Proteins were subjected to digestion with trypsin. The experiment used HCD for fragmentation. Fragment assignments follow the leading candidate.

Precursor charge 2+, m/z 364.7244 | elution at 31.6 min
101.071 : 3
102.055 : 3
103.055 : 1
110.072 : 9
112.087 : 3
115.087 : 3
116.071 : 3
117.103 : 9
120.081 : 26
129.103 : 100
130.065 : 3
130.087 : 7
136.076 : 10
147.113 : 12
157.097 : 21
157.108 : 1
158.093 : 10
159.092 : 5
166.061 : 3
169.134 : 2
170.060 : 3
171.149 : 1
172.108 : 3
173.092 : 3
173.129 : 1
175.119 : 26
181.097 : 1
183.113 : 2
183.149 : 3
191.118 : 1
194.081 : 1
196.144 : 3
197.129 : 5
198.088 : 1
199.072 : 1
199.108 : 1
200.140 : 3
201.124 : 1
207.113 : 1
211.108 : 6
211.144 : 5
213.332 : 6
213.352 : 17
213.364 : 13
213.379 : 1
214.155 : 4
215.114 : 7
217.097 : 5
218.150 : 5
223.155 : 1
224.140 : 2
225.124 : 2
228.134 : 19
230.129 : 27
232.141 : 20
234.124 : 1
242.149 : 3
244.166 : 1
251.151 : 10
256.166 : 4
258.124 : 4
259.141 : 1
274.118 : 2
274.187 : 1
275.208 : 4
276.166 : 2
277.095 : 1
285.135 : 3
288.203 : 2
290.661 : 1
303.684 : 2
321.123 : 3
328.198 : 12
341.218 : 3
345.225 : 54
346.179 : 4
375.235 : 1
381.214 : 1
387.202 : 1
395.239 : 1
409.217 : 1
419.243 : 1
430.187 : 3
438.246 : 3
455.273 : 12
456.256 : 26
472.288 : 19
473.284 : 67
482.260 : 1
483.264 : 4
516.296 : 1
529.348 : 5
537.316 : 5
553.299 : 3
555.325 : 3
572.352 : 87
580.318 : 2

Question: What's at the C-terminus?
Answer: Arginine, i.e. R.

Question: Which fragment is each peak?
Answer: {"a2": 129.103, "y6": 572.352, "y5": 473.284, "y3": 345.225, "y1": 175.119, "y5-NH3": 456.256, "b2": 157.097, "VGA internal": 228.134, "y3-NH3": 328.198, "y1-NH3": 158.093, "b3": 256.166, "AGI internal": 242.149, "immonium R-NH3": 112.087, "y6-NH3": 555.325, "y2": 288.203, "y1-H2O": 157.108}

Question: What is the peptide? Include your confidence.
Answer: VGVGAGIR
Estimated probability: 0.90

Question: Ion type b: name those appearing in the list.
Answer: b2 and b3.

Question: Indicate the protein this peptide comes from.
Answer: Uncharacterized protein (Zm00014a_038837, A0A3L6E210, Zea mays), residues 66 to 73.